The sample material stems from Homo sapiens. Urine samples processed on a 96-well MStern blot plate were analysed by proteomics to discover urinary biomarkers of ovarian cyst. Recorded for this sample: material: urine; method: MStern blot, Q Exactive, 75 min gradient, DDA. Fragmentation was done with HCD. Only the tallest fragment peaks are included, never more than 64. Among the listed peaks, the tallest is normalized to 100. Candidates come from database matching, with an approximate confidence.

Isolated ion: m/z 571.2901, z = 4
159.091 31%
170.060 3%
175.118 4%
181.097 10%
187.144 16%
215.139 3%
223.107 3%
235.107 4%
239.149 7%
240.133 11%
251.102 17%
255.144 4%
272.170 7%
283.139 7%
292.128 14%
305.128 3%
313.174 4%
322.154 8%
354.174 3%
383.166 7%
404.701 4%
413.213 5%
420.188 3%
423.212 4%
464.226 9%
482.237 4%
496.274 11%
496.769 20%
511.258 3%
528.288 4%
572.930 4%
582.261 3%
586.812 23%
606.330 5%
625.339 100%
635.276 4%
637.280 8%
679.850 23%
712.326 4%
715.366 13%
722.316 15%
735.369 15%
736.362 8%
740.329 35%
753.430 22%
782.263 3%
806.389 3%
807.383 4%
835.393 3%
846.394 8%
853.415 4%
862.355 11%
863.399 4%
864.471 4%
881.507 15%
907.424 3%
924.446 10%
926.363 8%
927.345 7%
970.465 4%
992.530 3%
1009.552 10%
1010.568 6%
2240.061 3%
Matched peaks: 175.118 (y1 +R), 272.170 (y2 +P), 528.288 (y5 +GQA), 625.339 (y6 +P), 313.174 (y6++), 753.430 (y7 +K), 1009.552 (y9 +QQ), 586.812 (y10++ +Y), 679.850 (y11++ +W), 715.366 (y12++ +A), 255.144 (y2-NH3), 511.258 (y5-NH3), 864.471 (y8-NH3), 992.530 (y9-NH3), 496.769 (y9-NH3++), 223.107 (internal-SY-CO), 251.102 (internal-SY), 283.139 (internal-PGQ), 292.128 (internal-YQ), 354.174 (internal-PGQA), 420.188 (internal-YQQ), 159.091 (imm(W))
Proposed peptides:
1) SQSVSSYLAWYQQKPGQAPR selected as M+1 [90%]
Modifications: none; Calculated mass: 2280.1287 Da; Bond coverage: 9 of 19; Residues the ladder does not order: S1-L8, G16-A18